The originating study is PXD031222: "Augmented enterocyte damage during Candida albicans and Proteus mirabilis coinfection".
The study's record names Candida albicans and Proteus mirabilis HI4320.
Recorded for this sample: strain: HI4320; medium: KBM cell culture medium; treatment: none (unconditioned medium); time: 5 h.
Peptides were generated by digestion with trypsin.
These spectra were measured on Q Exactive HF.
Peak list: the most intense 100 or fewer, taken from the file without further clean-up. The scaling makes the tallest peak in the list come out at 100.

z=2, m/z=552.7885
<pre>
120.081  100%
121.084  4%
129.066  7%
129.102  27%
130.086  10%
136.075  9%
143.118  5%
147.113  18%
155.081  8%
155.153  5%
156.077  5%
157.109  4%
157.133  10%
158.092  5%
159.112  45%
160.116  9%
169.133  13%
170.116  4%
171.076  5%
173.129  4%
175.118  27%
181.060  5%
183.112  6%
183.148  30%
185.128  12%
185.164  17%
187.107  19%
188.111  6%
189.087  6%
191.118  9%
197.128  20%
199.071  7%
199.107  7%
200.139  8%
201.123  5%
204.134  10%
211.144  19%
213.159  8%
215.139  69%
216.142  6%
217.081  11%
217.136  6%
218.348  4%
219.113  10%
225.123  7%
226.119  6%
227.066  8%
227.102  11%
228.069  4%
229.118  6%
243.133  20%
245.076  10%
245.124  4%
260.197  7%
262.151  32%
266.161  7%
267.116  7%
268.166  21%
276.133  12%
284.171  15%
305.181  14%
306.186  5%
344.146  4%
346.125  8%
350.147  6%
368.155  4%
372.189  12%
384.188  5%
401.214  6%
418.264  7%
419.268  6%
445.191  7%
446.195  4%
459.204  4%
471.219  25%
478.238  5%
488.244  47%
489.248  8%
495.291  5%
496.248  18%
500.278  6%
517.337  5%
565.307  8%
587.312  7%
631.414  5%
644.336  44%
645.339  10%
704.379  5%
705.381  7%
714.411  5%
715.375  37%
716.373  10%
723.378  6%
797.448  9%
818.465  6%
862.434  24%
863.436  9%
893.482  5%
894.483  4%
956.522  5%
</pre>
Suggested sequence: ELFAGVPESR
Probability: 0.99
Theoretical neutral mass: 1103.5611 Da
Intensity explained: 43%
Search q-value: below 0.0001
Protein match: UvrABC system protein A (uvrA, B4EYJ1)
Protein positions: 713-722
Taxon: Proteus mirabilis
Measured neutral mass: 1103.562 Da
Annotated peaks: F immonium 120.081; F immonium iso1 121.084; y(1)-H2O 157.109; y(1)-NH3 158.092; y(1) 175.118; a(2) 215.139; a(2) iso1 216.142; b(2)-H2O 225.123; b(2) 243.133; y(2)-NH3 245.124; y(2) 262.151; internal FAG 276.133; b(3)-H2O 372.189; y(4)-NH3 471.219; y(4) 488.244; y(4) iso1 489.248; y(5) 587.312; y(6) 644.336; y(6) iso1 645.339; y(7) 715.375; y(7) iso1 716.373; y(8) 862.434; y(8) iso1 863.436